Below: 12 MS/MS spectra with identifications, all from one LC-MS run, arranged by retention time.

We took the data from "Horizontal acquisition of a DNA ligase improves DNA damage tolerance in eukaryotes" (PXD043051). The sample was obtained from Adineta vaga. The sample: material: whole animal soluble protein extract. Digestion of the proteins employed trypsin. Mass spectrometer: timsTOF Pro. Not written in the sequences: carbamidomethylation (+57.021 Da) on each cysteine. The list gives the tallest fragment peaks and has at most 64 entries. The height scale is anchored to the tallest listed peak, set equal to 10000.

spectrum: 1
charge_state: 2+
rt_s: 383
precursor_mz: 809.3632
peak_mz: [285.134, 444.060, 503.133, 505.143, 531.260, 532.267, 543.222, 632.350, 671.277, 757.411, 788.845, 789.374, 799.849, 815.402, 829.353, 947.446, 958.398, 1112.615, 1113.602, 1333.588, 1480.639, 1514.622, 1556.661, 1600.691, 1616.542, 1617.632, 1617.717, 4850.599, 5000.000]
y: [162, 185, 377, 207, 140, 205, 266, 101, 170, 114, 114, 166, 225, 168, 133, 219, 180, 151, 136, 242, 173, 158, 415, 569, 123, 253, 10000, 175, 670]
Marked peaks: 532.267 y4+, 789.374 y6+ +EQ, 947.446 y8+ +SA, 1333.588 y11+ +EEQ, 1480.639 y12+ +F, 285.134 b2+ +HF, 543.222 b4+ +EE, 671.277 b5+ +Q, 829.353 b7+ +SA, 958.398 b8+ +E, 1617.717 precursor+
Candidate: HFEEQSAEQQQEK (90%)
Formula: C67H100N20O27
Theoretical neutral mass: 1616.7067 Da
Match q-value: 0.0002
Residues whose order the peaks leave open: S6-A7, Q10-K13

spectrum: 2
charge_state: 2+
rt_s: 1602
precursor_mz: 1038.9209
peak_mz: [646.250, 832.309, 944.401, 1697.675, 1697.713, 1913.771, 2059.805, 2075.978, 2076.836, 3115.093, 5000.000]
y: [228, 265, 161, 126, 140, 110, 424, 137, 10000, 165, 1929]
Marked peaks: 1697.713 y13+, 1913.771 y15+ +SE, 646.250 b5+, 832.309 b7+ +GE, 2076.836 precursor+
Candidate: YSEHEGELYDNNCYQR (90%)
Formula: C87H121N25O33S
Theoretical neutral mass: 2075.8279 Da
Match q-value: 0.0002
Residues whose order the peaks leave open: S2-E3, H4-E5, G6-E7, L8-R16

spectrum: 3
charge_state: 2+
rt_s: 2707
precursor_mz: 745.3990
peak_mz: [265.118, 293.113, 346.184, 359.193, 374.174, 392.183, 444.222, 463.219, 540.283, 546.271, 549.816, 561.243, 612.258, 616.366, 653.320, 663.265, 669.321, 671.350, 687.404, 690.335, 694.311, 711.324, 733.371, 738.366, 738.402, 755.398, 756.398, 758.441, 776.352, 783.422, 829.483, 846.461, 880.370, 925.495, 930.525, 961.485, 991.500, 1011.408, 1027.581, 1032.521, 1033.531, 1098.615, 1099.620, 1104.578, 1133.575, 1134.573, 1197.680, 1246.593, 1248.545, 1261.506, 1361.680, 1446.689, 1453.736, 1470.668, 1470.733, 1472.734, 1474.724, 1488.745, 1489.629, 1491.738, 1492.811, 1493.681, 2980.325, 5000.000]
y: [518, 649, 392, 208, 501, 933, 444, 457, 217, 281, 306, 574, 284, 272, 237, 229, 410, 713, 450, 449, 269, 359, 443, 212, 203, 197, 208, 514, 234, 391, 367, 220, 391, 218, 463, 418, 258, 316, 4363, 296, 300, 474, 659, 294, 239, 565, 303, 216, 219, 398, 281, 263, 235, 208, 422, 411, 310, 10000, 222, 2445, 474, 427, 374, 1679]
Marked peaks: 616.366 y6+, 687.404 y7+ +A, 758.441 y8+ +A, 829.483 y9+ +A, 930.525 y10+ +T, 1027.581 y11+ +P, 1098.615 y12+ +A, 549.816 y12++, 1197.680 y13+ +V, 293.113 b2+ +EY, 392.183 b3+ +V, 463.219 b4+ +A, 374.174 b3-H2O+, 265.118 a2+
Candidate: EYVAPTAAAGAEIVK (99%)
Formula: C67H108N16O22
Theoretical neutral mass: 1488.7824 Da
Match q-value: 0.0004
Residues whose order the peaks leave open: E1-Y2, G10-K15

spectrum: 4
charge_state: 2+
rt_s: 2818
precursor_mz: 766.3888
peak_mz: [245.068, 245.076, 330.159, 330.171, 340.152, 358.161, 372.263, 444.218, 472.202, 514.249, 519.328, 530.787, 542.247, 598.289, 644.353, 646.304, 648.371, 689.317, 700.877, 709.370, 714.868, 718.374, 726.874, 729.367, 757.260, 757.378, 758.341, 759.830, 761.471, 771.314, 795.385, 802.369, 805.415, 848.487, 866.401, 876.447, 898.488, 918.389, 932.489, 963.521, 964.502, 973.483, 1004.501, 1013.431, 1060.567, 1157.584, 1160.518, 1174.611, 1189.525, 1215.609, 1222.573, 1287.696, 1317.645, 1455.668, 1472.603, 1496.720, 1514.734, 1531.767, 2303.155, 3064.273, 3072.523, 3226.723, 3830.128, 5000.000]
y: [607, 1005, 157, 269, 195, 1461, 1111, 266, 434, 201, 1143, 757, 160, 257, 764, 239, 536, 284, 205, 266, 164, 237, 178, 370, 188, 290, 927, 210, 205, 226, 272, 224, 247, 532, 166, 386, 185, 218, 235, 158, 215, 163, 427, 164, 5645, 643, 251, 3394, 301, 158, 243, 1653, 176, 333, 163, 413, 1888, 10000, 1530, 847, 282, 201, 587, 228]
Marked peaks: 372.263 y3+ +PKK, 519.328 y4+ +F, 648.371 y5+ +E, 848.487 y7+ +SL, 963.521 y8+ +D, 1060.567 y9+ +P, 530.787 y9++, 1174.611 y10+ +N, 1287.696 y11+ +I, 644.353 y11++, 245.076 b2+ +DE, 358.161 b3+ +I, 472.202 b4+ +N, 771.314 b7+ +PDS, 1013.431 b9+ +LE, 1160.518 b10+ +F, 1157.584 y10-NH3+, 340.152 b3-H2O+, 330.171 a3+, 757.378 precursor-H2O++, 1531.767 precursor+, 542.247 PDSLE internal, 689.317 PDSLEF internal
Candidate: DEINPDSLEFPKK (99%)
Formula: C68H106N16O24
Theoretical neutral mass: 1530.7566 Da
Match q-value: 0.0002
Residues whose order the peaks leave open: D1-E2, P11-K13

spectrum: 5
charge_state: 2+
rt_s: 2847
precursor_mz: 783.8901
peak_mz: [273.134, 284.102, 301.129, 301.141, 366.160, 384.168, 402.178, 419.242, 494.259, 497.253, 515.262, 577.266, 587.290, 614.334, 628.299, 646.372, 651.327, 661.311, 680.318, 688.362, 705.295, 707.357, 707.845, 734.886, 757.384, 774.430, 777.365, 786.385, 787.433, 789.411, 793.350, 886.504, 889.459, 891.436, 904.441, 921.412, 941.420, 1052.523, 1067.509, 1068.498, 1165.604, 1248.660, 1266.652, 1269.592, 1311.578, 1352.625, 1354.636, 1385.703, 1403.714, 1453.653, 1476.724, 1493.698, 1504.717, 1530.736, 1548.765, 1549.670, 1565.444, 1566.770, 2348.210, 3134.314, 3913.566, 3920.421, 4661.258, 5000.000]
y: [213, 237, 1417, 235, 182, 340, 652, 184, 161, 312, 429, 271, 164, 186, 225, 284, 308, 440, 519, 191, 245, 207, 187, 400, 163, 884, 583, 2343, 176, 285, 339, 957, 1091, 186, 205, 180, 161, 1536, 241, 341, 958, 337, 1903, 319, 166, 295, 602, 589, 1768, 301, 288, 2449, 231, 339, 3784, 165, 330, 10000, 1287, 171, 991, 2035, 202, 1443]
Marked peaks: 419.242 y3+ +MLR, 646.372 y6+ +GGL, 774.430 y7+ +Q, 889.459 y8+ +D, 1052.523 y9+ +Y, 1165.604 y10+ +L, 1266.652 y11+ +T, 1403.714 y12+ +H, 301.129 b2+ +YH, 402.178 b3+ +T, 515.262 b4+ +L, 793.350 b6+ +YD, 921.412 b7+ +Q, 1385.703 y12-H2O+, 384.168 b3-H2O+, 497.253 b4-H2O+, 273.134 a2+, 1566.770 precursor+
Candidate: YHTLYDQGGLMLR (99%)
Formula: C70H107N19O20S
Theoretical neutral mass: 1565.7660 Da
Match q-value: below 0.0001
Residues whose order the peaks leave open: G8-L10, M11-R13

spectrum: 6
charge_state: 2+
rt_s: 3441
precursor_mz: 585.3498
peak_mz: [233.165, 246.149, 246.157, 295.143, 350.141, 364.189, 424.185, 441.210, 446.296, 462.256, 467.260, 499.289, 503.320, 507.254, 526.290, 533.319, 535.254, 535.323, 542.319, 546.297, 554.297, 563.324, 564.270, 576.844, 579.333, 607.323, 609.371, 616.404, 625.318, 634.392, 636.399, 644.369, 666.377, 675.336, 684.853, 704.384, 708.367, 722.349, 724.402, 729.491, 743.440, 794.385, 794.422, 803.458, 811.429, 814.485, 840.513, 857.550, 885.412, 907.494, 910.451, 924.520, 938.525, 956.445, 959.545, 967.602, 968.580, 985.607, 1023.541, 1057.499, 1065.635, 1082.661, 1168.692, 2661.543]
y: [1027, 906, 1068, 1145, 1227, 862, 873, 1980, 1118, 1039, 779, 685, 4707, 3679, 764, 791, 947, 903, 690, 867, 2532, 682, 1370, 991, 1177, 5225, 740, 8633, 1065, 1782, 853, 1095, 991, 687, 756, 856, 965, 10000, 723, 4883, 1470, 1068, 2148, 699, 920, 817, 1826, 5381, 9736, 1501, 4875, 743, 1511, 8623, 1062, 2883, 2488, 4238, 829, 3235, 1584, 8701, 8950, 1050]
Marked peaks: 446.296 y4+, 503.320 y5+ +G, 616.404 y6+ +L, 729.491 y7+ +I, 857.550 y8+ +Q, 985.607 y9+ +Q, 1082.661 y10+ +P, 441.210 b4+, 554.297 b5+ +I, 724.402 b7+ +LG, 811.429 b8+ +S, 924.520 b9+ +L, 840.513 y8-NH3+, 967.602 y9-H2O+, 968.580 y9-NH3+, 1065.635 y10-NH3+, 533.319 y10-NH3++, 295.143 b3-H2O+, 424.185 b4-NH3+, 907.494 b9-NH3+, 576.844 precursor-NH3++, 467.260 PQQI internal
Candidate: SPQQILGSLVK (99%)
Formula: C52H92N14O16
Theoretical neutral mass: 1168.6816 Da
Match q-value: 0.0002
Residues whose order the peaks leave open: V10-K11

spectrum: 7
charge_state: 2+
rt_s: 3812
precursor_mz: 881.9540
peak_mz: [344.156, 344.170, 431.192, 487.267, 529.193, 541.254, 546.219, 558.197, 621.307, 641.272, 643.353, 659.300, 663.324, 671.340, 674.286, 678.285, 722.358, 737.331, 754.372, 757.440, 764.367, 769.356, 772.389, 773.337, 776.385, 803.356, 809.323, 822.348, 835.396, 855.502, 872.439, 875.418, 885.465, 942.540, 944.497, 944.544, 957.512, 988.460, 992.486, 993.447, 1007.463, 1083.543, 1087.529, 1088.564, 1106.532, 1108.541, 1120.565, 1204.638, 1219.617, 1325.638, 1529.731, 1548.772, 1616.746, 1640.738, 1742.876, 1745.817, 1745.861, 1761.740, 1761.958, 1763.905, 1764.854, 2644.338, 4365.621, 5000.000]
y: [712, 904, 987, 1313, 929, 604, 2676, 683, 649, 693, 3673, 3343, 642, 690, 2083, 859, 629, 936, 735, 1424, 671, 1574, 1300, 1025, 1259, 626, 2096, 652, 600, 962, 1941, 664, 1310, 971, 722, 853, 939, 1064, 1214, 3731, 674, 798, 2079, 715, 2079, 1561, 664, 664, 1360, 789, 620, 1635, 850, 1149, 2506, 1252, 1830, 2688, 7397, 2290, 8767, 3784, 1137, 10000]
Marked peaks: 487.267 y4+, 643.353 y6+ +GV, 855.502 y8+ +VL, 942.540 y9+ +S, 1204.638 y11+ +DF, 1548.772 y14+ +QDT, 1007.463 b9+, 1120.565 b10+ +L, 541.254 b5-H2O+, 803.356 b7-H2O+
Candidate: ITQDTDFSVLGVTPNR (90%)
Formula: C76H123N21O27
Theoretical neutral mass: 1761.8897 Da
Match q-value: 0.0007
Residues whose order the peaks leave open: I1-T2, Q3-T5, D6-F7, G11-V12, T13-R16

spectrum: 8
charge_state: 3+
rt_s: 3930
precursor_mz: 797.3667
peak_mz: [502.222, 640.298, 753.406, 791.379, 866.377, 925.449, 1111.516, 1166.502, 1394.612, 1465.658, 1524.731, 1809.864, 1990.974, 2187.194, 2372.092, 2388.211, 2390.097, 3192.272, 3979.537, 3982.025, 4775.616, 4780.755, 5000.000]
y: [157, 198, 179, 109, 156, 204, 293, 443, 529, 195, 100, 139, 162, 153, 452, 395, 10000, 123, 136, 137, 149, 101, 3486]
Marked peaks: 753.406 y6+, 925.449 y8+ +GD, 1111.516 y10+ +DA, 1524.731 y13+ +HYL, 1809.864 y16+ +LGD, 866.377 b8+, 502.222 b9++ +H, 1166.502 b10+ +Y, 640.298 b11++ +L, 1394.612 b12+ +D, 1465.658 b13+ +A, 791.379 precursor-H2O+++, 2390.097 precursor+
Candidate: RGHDDLGDHYLDAGDFFNAVR (90%)
Formula: C104H148N32O34
Theoretical neutral mass: 2389.0836 Da
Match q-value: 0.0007
Residues whose order the peaks leave open: R1-D5, L6-D8, G14-D15, F16-R21

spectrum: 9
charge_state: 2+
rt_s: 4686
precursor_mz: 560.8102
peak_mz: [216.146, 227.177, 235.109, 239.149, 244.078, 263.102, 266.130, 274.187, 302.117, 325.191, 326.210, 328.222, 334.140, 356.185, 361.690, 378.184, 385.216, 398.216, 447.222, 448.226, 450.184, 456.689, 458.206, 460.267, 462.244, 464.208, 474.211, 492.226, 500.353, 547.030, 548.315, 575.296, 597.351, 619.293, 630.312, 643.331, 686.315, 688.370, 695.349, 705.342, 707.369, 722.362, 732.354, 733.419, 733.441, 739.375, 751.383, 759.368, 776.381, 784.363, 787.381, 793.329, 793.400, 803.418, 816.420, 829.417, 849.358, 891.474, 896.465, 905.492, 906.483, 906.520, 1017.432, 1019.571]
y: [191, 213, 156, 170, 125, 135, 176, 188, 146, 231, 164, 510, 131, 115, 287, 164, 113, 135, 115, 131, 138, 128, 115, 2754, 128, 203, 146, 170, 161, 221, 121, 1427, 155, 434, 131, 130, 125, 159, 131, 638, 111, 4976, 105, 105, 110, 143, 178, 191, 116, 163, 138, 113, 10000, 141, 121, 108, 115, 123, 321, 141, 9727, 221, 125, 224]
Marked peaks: 274.187 y2+ +VR, 460.267 y3+ +W, 575.296 y4+ +D, 722.362 y5+ +F, 793.400 y6+ +A, 906.483 y7+ +L, 1019.571 y8+ +L, 328.222 b3+ +TLL, 705.342 y5-NH3+, 776.381 y6-NH3+, 829.417 b7-H2O+, 227.177 LL internal, 235.109 FD-CO internal, 263.102 FD internal, 334.140 AFD internal, 447.222 LAFD internal
Candidate: TLLAFDWVR (99%)
Formula: C54H81N13O13
Theoretical neutral mass: 1119.6077 Da
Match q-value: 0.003
Residues whose order the peaks leave open: V8-R9

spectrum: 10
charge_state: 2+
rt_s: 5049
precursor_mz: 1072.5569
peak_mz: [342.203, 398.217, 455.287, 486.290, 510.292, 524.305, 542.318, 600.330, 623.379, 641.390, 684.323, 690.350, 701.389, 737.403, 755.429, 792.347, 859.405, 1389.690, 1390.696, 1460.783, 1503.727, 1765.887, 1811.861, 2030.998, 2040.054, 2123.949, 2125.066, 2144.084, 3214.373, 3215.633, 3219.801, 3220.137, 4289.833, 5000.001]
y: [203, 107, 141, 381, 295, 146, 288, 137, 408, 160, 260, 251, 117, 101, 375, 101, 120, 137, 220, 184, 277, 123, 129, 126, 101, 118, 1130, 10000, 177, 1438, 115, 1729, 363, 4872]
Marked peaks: 486.290 y4+, 600.330 y5+ +N, 701.389 y6+ +T, 1389.690 y12+, 1503.727 y13+ +N, 342.203 b3+ +VEI, 455.287 b4+ +I, 542.318 b5+ +S, 641.390 b6+ +V, 755.429 b7+ +N, 524.305 b5-H2O+, 623.379 b6-H2O+, 1390.696 y12+ iso1
Candidate: VEIISVNPLDDTFTNPELK (90%)
Formula: C96H154N22O33
Theoretical neutral mass: 2143.1049 Da
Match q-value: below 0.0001
Residues whose order the peaks leave open: V1-I3, P8-F13, P16-K19

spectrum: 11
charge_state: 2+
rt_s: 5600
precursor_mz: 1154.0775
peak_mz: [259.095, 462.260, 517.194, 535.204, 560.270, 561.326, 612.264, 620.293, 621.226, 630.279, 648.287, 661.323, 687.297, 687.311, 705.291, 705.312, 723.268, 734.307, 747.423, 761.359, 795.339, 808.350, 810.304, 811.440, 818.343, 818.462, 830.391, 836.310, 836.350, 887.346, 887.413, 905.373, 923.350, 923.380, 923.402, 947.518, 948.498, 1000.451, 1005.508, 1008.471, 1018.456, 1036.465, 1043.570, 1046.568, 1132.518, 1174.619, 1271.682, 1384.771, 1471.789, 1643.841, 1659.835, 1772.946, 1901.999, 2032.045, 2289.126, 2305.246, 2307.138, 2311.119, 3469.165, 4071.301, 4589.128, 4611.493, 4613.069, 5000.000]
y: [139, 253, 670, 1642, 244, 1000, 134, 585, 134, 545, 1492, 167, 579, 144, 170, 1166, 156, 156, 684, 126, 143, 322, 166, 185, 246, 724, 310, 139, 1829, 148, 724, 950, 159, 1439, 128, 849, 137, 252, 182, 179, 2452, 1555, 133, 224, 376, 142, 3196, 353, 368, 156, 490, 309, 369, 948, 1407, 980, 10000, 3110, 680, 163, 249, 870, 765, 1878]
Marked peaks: 462.260 y4+, 561.326 y5+ +V, 747.423 y7+ +SV, 818.462 y8+ +A, 1046.568 y10+ +VE, 1174.619 y11+ +Q, 1271.682 y12+ +P, 1384.771 y13+ +L, 1471.789 y14+ +S, 1772.946 y17+ +IGM, 1901.999 y18+ +E, 535.204 b4+, 648.287 b5+ +I, 705.312 b6+ +G, 836.350 b7+ +M, 923.380 b8+ +S, 1036.465 b9+ +L, 517.194 b4-H2O+, 630.279 b5-H2O+, 687.297 b6-H2O+, 818.343 b7-H2O+, 905.373 b8-H2O+, 1018.456 b9-H2O+, 620.293 a5+, 808.350 a7+, 1008.471 a9+, 2307.138 precursor+, 259.095 EE internal
Candidate: EFEEIGMSLPQVEASVVDLSK (99%)
Formula: C101H163N23O36S
Theoretical neutral mass: 2306.1352 Da
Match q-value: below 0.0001
Residues whose order the peaks leave open: E1-E3, V12-E13, S15-V16, D18-K21

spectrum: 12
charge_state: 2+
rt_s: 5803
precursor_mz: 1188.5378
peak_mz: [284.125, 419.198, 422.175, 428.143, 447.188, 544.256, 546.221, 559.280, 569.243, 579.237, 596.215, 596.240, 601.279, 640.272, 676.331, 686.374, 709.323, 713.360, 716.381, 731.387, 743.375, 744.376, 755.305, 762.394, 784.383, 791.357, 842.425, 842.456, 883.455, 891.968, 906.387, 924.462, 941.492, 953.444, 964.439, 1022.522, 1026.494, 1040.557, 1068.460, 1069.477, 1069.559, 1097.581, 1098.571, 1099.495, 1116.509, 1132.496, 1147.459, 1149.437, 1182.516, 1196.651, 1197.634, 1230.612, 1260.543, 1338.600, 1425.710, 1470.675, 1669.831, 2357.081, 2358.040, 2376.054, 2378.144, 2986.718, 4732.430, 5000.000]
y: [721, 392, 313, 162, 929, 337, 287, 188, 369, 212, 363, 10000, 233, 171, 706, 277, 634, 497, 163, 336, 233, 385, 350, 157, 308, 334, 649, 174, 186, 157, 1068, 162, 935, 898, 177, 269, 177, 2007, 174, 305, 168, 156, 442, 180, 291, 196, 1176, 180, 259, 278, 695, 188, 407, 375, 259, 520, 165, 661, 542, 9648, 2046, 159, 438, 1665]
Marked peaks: 422.175 y3+ +CDK, 569.243 y4+ +F, 640.272 y5+ +A, 755.305 y6+ +D, 1147.459 y10+, 1260.543 y11+ +L, 1470.675 y13+ +PL, 964.439 y17++, 676.331 b6+, 791.357 b7+ +D, 906.387 b8+ +D, 1116.509 b10+ +PL, 546.221 b5-NH3+, 1099.495 b10-NH3+, 2376.054 precursor+
Candidate: IYGDNIDDPLLGGFMDAFCDK (90%)
Formula: C105H154N24O35S2
Theoretical neutral mass: 2375.0450 Da
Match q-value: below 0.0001
Residues whose order the peaks leave open: I1-D4, N5-I6, P9-L10, G12-M15, C19-K21